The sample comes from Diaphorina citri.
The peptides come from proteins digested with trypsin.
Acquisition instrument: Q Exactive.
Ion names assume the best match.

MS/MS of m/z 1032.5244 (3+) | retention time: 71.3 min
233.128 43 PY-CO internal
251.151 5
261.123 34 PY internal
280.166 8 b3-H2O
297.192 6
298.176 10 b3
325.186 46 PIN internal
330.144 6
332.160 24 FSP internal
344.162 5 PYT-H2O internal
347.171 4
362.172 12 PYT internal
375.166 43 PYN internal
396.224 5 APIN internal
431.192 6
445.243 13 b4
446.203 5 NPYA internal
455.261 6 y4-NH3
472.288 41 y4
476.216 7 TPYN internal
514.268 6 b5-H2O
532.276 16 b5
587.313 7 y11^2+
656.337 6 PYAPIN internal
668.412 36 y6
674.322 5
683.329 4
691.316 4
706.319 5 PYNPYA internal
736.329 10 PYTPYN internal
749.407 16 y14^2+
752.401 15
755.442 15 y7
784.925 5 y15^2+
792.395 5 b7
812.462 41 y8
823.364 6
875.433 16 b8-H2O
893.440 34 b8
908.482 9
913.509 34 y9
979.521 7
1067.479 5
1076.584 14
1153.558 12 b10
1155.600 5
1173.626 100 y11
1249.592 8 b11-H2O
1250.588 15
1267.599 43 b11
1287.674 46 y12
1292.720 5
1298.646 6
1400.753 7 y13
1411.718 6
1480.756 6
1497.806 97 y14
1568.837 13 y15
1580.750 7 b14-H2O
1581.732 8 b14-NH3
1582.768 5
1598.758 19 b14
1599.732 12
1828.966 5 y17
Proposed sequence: SPLFSPYTPYNPYAPINPYTGSPVPVTR - secure, 99%
Calculated monoisotopic mass: 3094.5440 Da
Protein's organism: Diaphorina citri
Order not fixed by the main ion series: S1-L3, P6-Y7, P9-Y10, P12-Y13, P18-Y19, P23-V24, P25-R28